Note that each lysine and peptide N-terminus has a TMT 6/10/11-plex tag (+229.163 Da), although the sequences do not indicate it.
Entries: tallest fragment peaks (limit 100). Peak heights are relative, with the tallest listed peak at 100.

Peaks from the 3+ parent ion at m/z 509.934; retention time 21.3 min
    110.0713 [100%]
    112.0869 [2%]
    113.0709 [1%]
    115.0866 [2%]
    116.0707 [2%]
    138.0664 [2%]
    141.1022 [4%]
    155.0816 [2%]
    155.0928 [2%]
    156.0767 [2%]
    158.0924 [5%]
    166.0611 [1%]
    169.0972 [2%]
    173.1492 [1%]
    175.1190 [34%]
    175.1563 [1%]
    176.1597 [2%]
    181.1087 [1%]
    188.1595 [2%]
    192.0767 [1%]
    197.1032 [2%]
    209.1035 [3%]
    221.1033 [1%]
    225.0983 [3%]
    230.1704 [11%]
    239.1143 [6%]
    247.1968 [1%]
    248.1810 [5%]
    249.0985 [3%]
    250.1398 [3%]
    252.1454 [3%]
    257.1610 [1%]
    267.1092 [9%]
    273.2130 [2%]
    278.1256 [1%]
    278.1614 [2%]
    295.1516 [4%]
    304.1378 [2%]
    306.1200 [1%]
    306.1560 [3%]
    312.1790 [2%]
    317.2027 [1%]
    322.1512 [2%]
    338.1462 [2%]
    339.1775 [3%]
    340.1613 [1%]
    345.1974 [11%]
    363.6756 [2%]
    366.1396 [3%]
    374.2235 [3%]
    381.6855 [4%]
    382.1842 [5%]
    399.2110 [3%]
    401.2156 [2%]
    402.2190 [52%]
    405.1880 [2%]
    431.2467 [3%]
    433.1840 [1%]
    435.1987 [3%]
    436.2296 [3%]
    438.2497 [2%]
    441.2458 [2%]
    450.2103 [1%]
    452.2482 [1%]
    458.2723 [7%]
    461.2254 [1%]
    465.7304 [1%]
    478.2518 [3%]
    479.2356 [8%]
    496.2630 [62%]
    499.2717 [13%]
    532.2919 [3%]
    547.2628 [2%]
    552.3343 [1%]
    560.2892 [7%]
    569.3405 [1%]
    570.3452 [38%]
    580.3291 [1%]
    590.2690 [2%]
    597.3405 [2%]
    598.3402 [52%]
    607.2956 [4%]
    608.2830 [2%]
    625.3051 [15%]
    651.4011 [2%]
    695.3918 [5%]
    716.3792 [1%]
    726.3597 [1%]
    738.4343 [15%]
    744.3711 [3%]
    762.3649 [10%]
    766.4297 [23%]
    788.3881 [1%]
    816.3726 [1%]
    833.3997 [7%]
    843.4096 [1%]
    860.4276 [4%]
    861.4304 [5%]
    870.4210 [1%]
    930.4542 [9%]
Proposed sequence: DGPVPAHEPSHR
Est. probability: 0.99
PTMs: only the fixed ones
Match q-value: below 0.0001
Source protein: Coiled-coil domain-containing protein 9 (CCDC9, Q9Y3X0)
Measured neutral mass: 1526.780 Da
Identified fragments: y1 +R at 175.1190, y2 +H at 312.1790, y3 +S at 399.2110, y4 +P at 496.2630, y5 +E at 625.3051, y6 +H at 762.3649, y6 2+ at 381.6855, y7 +A at 833.3997, y8 +P at 930.4542, y8 2+ at 465.7304, b1 +D at 345.1974, b2 +G at 402.2190, b3 +P at 499.2717, b4 +V at 598.3402, b5 +P at 695.3918, b6 +A at 766.4297, b7 2+ +H at 452.2482, y1-NH3 at 158.0924, y2-NH3 at 295.1516, y3-NH3 at 382.1842, y4-H2O at 478.2518, y4-NH3 at 479.2356, y5-H2O at 607.2956, y5-NH3 at 608.2830, y7-NH3 at 816.3726, b4-H2O at 580.3291, a1 at 317.2027, a2 at 374.2235, a4 at 570.3452, a6 at 738.4343, internal-PA-CO at 141.1022, internal-GP at 155.0816, internal-PA at 169.0972, internal-AH-CO at 181.1087, internal-SH-CO at 197.1032, internal-AH at 209.1035, internal-SH at 225.0983, internal-HE-CO at 239.1143, internal-HE-H2O at 249.0985, internal-HE at 267.1092, internal-PSH-H2O at 304.1378, internal-PAH at 306.1560, internal-PSH at 322.1512, internal-AHE at 338.1462, internal-PAHE at 435.1987, immonium H at 110.0713, immonium R-NH3 at 112.0869, cleaved tag at 230.1704

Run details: The biological material was derived from Homo sapiens. Protein cleavage by trypsin. The instrument was LTQ Orbitrap, and the fragmentation method was HCD.